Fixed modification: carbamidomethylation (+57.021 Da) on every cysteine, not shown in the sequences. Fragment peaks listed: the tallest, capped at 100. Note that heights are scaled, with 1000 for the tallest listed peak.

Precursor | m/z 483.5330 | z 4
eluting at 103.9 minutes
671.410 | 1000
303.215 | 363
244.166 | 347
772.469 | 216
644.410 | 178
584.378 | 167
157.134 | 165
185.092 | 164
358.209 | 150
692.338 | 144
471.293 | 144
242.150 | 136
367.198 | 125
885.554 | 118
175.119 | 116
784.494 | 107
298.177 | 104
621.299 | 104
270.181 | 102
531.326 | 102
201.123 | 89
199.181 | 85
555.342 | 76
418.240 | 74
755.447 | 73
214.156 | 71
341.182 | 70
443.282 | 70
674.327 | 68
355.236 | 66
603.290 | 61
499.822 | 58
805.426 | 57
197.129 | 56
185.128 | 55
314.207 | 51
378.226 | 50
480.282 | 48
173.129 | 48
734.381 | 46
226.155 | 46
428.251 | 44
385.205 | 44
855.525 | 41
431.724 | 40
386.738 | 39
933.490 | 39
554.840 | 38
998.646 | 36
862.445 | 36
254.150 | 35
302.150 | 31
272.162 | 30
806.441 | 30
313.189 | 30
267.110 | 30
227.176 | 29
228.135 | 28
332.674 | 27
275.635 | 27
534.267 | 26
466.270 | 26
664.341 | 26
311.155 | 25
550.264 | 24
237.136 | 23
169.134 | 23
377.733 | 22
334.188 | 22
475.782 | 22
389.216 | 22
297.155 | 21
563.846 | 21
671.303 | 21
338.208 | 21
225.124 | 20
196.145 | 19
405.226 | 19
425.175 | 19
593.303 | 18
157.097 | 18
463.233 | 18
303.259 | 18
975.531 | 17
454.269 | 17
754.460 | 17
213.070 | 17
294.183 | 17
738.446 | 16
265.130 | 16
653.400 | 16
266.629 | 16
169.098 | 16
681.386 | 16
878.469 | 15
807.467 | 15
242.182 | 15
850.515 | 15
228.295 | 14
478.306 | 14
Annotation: 175.119 [y1] | 303.215 [y2] | 418.240 [y3] | 531.326 [y4] | 644.410 [y5] | 772.469 [y6] | 386.738 [y6++] | 885.554 [y7] | 443.282 [y7++] | 998.646 [y8] | 499.822 [y8++] | 563.846 [y9++] | 169.098 [b2] | 405.226 [b4] | 534.267 [b5] | 621.299 [b6] | 311.155 [b6++] | 692.338 [b7] | 805.426 [b8] | 933.490 [b9] | 754.460 [y6-H2O] | 755.447 [y6-NH3] | 377.733 [y6-H2O++] | 378.226 [y6-NH3++] | 554.840 [y9-H2O++] | 555.342 [y9-NH3++] | 603.290 [b6-H2O] | 302.150 [b6-H2O++] | 674.327 [b7-H2O] | 806.441 [b15-NH3++] | 593.303 [a6] | 664.341 [a7] | 254.150 [internal SAL-H2O] | 272.162 [internal SAL] | 313.189 [internal ALQ] | 334.188 [internal PVH] | 355.236 [internal LQL] | 463.233 [internal PVHE] | 550.264 [internal PVHES]
Match: APVHESALQLLQLLDKR, 99%
PTMs: none
Elemental formula: C86H147N25O25
Precursor mass error: +1.5 ppm
Share of listed intensity explained: 38%
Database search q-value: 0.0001
Order not fixed by the main ion series: A1-P2, V3-H4

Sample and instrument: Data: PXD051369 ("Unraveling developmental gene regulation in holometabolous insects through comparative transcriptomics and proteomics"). Species sampled: Bombyx mori. Sample details: material: whole animal; time: egg, freshly laid (white); stage: egg. Cleavage enzyme: trypsin. Fragmentation by HCD; spectra measured on Orbitrap Exploris 480.